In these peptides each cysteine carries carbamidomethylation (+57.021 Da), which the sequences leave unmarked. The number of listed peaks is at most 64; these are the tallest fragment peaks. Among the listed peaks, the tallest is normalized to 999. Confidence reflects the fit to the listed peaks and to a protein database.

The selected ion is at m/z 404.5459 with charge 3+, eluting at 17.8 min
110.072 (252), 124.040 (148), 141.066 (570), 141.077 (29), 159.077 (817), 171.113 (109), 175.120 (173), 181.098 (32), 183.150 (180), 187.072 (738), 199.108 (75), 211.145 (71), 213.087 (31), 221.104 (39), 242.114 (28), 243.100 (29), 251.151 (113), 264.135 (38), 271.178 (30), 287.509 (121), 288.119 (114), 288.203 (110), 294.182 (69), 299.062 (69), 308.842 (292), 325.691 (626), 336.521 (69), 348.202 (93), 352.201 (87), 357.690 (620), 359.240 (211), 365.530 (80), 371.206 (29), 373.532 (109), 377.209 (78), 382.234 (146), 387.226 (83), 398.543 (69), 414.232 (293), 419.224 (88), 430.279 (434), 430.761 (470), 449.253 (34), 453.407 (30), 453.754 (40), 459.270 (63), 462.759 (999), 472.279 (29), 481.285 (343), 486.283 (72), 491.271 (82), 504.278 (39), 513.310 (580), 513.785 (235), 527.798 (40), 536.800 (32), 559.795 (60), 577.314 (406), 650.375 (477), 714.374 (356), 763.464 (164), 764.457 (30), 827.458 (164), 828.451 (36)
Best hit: GETPLHM[+15.9949]AAIR
Match confidence: near certain
PTMs: oxidation on M7; Elemental formula: C51H86N16O16S; Theoretical neutral mass: 1210.6128 Da; Error: +2.5 ppm; Matched intensity: 72%; Backbone bonds with an ion: 9 of 10; From protein: Ankyrin repeat domain-containing protein 12 (ANKRD12, Q6UB98); Protein positions: 185-195; Protein's organism: Homo sapiens; Observed mass: 1210.616 Da
Fragment assignments:
  110.072 Imm-H
  159.077 a2
  171.113 int(TP-CO)
  175.120 y1
  181.098 int(TP-H2O)
  183.150 int(PL-CO)
  187.072 b2
  199.108 int(TP)
  211.145 int(PL)
  251.151 int(LH)
  271.178 y2-NH3
  288.119 b3
  288.203 y2
  308.842 y8 3+
  325.691 y6-CH4SO 2+
  348.202 int(PLH)
  357.690 y6 2+
  359.240 y3
  382.234 y7-CH4SO 2+
  398.543 parent-H2O 3+
  414.232 y7 2+
  430.279 y4
  430.761 y8-CH4SO 2+
  449.253 int(TPLH)
  462.759 y8 2+
  504.278 y9-H2O 2+
  577.314 y5
  650.375 y6-CH4SO
  714.374 y6
  763.464 y7-CH4SO
  827.458 y7

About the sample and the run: Source species: Homo sapiens. The protein sample was treated with trypsin for digestion. Ions fragmented via HCD.